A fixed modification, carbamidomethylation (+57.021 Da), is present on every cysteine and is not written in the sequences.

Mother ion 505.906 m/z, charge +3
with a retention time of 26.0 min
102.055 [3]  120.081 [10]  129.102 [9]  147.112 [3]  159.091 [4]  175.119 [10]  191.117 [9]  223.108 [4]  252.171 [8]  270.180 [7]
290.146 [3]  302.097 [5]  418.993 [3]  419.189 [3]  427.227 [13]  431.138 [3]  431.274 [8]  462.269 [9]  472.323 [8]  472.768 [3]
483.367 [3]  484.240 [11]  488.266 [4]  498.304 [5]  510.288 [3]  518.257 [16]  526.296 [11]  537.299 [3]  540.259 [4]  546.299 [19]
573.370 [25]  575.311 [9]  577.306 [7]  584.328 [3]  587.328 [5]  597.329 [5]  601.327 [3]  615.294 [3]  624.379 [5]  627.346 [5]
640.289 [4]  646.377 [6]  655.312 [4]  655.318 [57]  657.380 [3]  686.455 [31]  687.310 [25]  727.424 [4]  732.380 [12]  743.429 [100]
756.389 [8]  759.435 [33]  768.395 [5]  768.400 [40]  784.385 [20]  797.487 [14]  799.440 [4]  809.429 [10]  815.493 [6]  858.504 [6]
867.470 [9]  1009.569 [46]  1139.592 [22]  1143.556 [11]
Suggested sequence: AFEDADVIHVEDR
Posterior probability: 0.99
Next best: n/a
Mods: none
Calculated monoisotopic mass: 1514.7001 Da
Organism: Chlamydomonas reinhardtii
Order not fixed by the main ion series: A1-D6
Matched peaks: imm(E) 102.06; imm(F) 120.08; y1 175.12; a2 191.12; y2 290.15; DAD internal 302.10; y3 419.19; EDAD internal 431.14; y4 518.26; b10-H2O++ 540.26; y5 655.32; y6 768.40; y7 867.47
Further peaks fit a co-eluting peptide: RVQADKELTALIR, charge 3, m/z 504.97; its peaks: y4 472.32; y5 573.37; y6 686.46; y7 815.49

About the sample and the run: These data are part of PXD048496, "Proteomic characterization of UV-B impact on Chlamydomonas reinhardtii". The sample under study is from Chlamydomonas reinhardtii. Experimental condition: material: cells, membrane-enriched pellet; treatment: control (UV-B blocked); time: 16 h; medium: High Salt Medium. Digestion of the proteins employed trypsin. Spectrometer: Q Exactive HF.